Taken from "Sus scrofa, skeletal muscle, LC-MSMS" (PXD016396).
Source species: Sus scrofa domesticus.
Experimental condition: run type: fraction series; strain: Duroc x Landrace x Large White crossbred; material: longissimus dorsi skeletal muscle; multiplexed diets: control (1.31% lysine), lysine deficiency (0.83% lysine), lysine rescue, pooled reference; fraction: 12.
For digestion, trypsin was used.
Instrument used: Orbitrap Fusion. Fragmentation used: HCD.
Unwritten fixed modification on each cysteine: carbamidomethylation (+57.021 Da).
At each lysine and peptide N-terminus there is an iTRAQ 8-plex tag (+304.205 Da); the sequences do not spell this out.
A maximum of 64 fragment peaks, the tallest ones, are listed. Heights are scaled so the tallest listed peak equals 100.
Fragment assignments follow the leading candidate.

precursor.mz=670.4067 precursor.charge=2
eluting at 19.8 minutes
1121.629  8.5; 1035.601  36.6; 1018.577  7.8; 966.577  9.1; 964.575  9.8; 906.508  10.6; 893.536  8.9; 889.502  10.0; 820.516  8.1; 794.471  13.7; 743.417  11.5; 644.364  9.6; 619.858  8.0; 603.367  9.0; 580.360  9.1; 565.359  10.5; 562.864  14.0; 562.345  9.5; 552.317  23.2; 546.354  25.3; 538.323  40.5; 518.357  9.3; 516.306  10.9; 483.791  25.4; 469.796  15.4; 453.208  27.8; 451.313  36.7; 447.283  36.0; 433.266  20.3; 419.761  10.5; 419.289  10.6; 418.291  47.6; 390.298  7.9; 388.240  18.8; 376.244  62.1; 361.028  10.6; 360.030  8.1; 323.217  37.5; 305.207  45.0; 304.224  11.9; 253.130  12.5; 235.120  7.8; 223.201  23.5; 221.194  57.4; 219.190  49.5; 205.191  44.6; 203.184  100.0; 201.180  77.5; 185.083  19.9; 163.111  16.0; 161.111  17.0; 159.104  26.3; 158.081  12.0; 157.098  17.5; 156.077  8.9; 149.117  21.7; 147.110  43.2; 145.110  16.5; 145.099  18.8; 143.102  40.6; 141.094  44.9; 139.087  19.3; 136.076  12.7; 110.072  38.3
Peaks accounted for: 451.313 y(1) +K | 565.359 y(2) +N | 794.471 y(5) +GTA | 893.536 y(6) +V | 964.575 y(7) +A | 376.244 b(1) +A | 447.283 b(2) +A | 546.354 b(3) +V | 603.367 b(4) +G | 889.502 b(7) +TAN | 419.289 a(2) | 518.357 a(3)
What it could be:
1. AAVGTANK, firm
Formula: C44[13C]14H102N16[15N]2O17
Monoisotopic mass: 1338.8081 Da
Intensity explained: 16%
Backbone bonds with an ion: 6 of 7
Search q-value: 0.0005
Observed mass: 1338.799 Da
Cleavage: one end was not made by the enzyme